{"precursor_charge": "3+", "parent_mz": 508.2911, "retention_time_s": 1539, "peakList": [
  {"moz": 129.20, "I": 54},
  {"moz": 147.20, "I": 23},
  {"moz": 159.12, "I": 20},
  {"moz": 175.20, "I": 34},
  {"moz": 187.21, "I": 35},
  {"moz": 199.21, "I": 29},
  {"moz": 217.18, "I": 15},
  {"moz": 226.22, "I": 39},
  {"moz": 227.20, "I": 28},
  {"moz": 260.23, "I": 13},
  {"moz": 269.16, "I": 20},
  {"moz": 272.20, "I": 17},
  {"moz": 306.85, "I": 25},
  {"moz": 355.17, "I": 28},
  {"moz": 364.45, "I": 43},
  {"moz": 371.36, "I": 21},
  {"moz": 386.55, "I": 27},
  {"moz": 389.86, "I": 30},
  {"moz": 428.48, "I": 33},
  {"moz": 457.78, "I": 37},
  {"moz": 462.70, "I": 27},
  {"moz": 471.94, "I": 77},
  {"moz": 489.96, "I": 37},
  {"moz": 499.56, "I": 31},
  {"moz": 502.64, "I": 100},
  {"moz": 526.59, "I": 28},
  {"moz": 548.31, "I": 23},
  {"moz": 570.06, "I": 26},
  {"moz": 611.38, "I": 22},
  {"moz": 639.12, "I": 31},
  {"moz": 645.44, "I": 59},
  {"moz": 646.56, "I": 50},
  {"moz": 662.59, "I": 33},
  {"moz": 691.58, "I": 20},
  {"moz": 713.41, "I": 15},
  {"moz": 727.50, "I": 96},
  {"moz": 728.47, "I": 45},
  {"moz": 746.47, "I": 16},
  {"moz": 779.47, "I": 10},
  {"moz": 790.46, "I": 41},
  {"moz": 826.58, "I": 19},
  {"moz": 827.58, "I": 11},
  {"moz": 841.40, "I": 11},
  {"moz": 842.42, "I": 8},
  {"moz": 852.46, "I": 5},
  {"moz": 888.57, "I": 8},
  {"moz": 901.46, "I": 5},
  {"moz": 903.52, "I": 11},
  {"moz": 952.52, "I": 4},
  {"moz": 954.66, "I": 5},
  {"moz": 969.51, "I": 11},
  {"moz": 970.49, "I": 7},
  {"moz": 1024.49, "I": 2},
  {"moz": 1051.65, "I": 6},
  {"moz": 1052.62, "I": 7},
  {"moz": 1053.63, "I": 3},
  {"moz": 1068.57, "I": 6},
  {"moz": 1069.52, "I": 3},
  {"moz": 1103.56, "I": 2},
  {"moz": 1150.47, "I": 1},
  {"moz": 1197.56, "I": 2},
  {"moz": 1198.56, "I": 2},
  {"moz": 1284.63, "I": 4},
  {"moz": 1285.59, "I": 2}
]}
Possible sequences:
  QAANSPKVPEQLLK: firm
Mods: none | Calculated monoisotopic mass: 1521.8515 Da | Precursor error: -0.0 ppm | Explained intensity: 40% | Bond coverage: 9 of 13 | Source protein: Signal-induced proliferation-associated 1-like protein 2 (Sipa1l2, Q80TE4) | Residues: 585-598 | Measured neutral mass: 1521.851 Da
Ions assigned: 502.64 = precursor-H2O 3+, 727.50 = y6, 129.20 = y1-H2O, 728.47 = y6 iso1, 364.45 = y6 2+, 187.21 = y3 2+, 662.59 = y12 2+, 389.86 = b8-H2O 2+, 526.59 = y9 2+, 355.17 = y3-H2O or y6-H2O 2+, 570.06 = y10 2+, 147.20 = y1, 826.58 = y7, 260.23 = y2, 827.58 = y7 iso1, 1051.65 = y9, 954.66 = y8, 1150.47 = b11

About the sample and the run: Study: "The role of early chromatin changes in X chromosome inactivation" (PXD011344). Taxonomy: Mus musculus. The sample: strain: TX1072 female embryonic stem cell line or derived clone; material: embryonic stem cell nuclear extract; extract: anti-FLAG immunoprecipitation, on-bead digest. Digested with trypsin. Instrument used: Orbitrap Fusion. Fragmentation used: HCD. Fragment m/z values are accurate only to about 0.5.